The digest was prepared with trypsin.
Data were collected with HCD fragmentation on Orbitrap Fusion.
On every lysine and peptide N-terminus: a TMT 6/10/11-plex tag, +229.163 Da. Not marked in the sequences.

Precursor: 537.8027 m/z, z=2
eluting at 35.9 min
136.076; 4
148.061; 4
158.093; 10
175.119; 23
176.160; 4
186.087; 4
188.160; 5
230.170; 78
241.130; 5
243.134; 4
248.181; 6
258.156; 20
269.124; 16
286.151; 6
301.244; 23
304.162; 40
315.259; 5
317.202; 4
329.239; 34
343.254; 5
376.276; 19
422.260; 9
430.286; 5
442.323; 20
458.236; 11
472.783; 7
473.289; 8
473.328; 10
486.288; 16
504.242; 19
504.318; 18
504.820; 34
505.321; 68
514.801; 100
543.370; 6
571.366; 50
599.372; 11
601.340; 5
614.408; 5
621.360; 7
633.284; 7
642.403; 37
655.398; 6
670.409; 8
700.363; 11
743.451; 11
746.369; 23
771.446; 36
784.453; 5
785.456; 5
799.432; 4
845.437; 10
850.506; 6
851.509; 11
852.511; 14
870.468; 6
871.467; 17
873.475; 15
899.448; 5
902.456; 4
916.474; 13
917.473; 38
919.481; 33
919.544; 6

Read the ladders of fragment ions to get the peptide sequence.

With a charge of 2+, the precursor at m/z 537.8027 amounts to 1073.591 Da as a neutral molecule.

y ladder from the C-terminus, baseline water + proton = 19.018:
y1 175.119: +156.101 = R
y2 304.162: +129.043 = E
y4 504.242: +200.080 = tentatively A + E, or C + P, order unknown
y5 633.284: +129.042 = E
y6 746.369: +113.085 = L/I
Last y -> MH+ (whole peptide): 328.23 = V with the terminal +229.16

With a proton (1.007) as the starting point, the b ladder from the N-terminus reads:
b1 329.239: +328.232 = V with the terminal +229.16
b2 442.323: +113.084 = L/I
b3 571.366: +129.043 = E
b4 642.403: +71.037 = A
b5 771.446: +129.043 = E
From the last b ion up to MH+ less water: 285.14 = tentatively E + R, or V + W, order unknown

The peptide assignment is VIEAEER, for which the calculated mass is 1073.592 Da. The steps do not tell L from I, so the letters chosen there are not shown by the ladders.

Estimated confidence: 98%
Peaks accounted for:
mz,ion
158.093,y(1)-NH3
175.119,y(1)
230.170,whole tag
286.151,y(2)-H2O
301.244,a(1)
304.162,y(2)
329.239,b(1)
442.323,b(2)
504.242,y(4)
543.370,a(3)
571.366,b(3)
614.408,a(4)
633.284,y(5)
642.403,b(4)
743.451,a(5)
746.369,y(6)
771.446,b(5)